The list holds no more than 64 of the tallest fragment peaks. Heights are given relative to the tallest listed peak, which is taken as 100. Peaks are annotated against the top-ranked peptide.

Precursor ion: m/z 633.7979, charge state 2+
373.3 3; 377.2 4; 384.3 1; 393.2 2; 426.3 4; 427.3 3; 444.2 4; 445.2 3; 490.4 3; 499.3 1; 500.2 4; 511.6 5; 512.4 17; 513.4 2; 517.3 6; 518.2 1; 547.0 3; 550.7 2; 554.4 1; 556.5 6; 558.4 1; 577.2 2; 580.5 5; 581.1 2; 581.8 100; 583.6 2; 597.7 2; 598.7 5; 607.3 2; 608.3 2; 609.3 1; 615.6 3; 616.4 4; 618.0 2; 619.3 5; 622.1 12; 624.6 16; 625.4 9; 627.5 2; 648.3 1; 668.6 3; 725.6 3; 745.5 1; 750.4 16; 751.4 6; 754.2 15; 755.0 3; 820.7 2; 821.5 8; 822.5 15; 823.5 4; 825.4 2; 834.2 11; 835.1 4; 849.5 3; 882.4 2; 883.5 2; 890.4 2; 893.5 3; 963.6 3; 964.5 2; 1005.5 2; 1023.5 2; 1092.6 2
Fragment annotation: 624.6 is precursor-18(2+) | 750.4 is y6 | 517.3 is b5 | 751.4 is y6 iso1 | 619.3 is y5 | 377.2 is y3 | 500.2 is b5-17 | 490.4 is y4 | 849.5 is y7 | 890.4 is b8 | 518.2 is b5 iso1 | 648.3 is b6
Top hit: SSENVMELTEK - 0.99
Modified residues: none | Measured neutral mass: 1265.581 Da

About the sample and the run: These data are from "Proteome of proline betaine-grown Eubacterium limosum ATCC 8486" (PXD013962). The analysed material came from Eubacterium limosum. The peptides come from proteins digested with trypsin. Tandem mass spectra were obtained on Orbitrap Fusion. MS2 resolution: low (0.5 m/z tolerance).